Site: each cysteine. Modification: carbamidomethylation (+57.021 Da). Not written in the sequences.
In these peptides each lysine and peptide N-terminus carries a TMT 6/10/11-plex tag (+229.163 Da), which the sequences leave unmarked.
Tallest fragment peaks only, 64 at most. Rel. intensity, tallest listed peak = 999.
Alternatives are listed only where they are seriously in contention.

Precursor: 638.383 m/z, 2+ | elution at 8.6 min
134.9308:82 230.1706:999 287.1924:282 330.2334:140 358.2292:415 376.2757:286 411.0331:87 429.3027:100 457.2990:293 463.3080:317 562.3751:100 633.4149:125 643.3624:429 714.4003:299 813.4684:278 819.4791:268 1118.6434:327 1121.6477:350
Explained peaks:
| m/z | ion |
|---|---|
| 230.17 | tag ion |
| 287.19 | b1 |
| 330.23 | a2 |
| 358.23 | b2 |
| 376.28 | y1 |
| 429.30 | a3 |
| 457.30 | b3 |
| 463.31 | y2 |
| 562.38 | y3 |
| 633.41 | y4 |
| 643.36 | b5 |
| 714.40 | b6 |
| 813.47 | b7 |
| 819.48 | y6 |
Interpretation: GAVGEAVSK
Probability: 0.99
Modified residues: only the fixed ones
Theoretical neutral mass: 1274.7600 Da
Intensity explained: 84%
Cleavages seen: 7 of 8
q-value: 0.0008
Protein: Hemoglobin subunit alpha (hbaa1, Q803Z5)
Residues: 66-74
Protein's organism: Danio rerio
Observed mass: 1274.751 Da
Residues the ladder does not order: G4-E5

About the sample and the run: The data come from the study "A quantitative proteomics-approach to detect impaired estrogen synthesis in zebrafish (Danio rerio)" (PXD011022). Species sampled: Danio rerio. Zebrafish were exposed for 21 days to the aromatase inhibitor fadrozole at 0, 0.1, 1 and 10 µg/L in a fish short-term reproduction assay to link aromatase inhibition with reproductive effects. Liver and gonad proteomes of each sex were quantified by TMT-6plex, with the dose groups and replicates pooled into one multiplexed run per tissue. The sample: material: liver; time: 21 days exposure. The proteins were cleaved with trypsin. Data acquired on Q Exactive.